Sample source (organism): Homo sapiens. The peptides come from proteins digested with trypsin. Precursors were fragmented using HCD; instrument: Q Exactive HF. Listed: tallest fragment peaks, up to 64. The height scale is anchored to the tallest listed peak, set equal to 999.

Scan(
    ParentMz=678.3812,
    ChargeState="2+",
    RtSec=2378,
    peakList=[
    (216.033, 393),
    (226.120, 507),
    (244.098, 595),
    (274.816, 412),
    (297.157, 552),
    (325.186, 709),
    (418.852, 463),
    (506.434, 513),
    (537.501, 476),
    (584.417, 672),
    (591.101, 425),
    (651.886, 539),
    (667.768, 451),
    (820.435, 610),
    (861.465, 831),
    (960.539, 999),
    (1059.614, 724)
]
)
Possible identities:
#1 APQVVAEAAK(+72.02)TAK [25%]
#2 APQVVAEAAKTAK(+72.02) [15%]
#3 something else [60%]
Same sequence; the site is what is uncertain.
Neutral mass: 1354.748 Da
Assigned peaks, assuming the first: y_9 at 960.539, y_8 at 861.465, y_10 at 1059.614, internal-PQV at 325.186, b_9-17 at 820.435, b_3 at 297.157